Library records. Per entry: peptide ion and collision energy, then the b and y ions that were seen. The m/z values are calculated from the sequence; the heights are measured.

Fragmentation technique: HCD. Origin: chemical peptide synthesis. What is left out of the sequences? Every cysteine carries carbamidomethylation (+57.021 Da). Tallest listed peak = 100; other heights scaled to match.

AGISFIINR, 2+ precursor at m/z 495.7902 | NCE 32
```text
175.119(30.5) [y1]
242.150(4.9) [b3]
289.162(4.8) [y2]
329.182(7.4) [b4]
402.246(24.0) [y3]
515.330(36.6) [y4]
662.398(41.4) [y5]
749.430(100.0) [y6]
```

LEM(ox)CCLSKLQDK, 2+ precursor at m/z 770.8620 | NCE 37
```text
147.113(83.3) [y1]
243.134(100.0) [b2]
390.198(40.3) [y3]
503.282(78.6) [y4]
718.409(97.5) [y6]
831.493(53.0) [y7]
991.524(75.0) [y8]
1151.526(76.7) [b9]
1151.555(76.7) [y9]
```

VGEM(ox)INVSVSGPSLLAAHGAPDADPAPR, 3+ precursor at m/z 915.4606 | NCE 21
```text
175.119(0.6) [y1]
286.140(2.3) [b3]
433.175(12.5) [b4]
440.262(66.7) [y4]
546.259(17.1) [b5]
552.265(2.6) [y11^2]
555.289(0.7) [y5]
587.784(1.4) [y12^2]
623.302(2.3) [y13^2]
626.326(4.9) [y6]
660.302(11.1) [b6]
679.844(1.4) [y14^2]
736.386(1.0) [y15^2]
741.353(2.3) [y7]
759.371(31.2) [b7]
828.429(8.4) [y17^2]
838.405(7.0) [y8]
846.403(4.8) [b8]
856.939(25.7) [y18^2]
889.959(3.2) [b18^2]
900.455(54.8) [y19^2]
918.470(1.5) [b19^2]
945.471(9.8) [b9]
949.990(20.5) [y20^2]
953.988(4.5) [b20^2]
966.464(7.1) [y10]
993.506(100.0) [y21^2]
1032.503(4.6) [b10]
1043.040(20.3) [y22^2]
1060.028(3.7) [b22^2]
1089.525(1.9) [b11]
1095.547(1.1) [b23^2]
1100.061(39.7) [y23^2]
1103.523(3.2) [y11]
1153.060(26.3) [b24^2]
1156.603(12.3) [y24^2]
1174.560(1.9) [y12]
1230.121(1.1) [y25^2]
1245.597(1.4) [y13]
1273.609(1.5) [b13]
1358.681(0.8) [y14]
```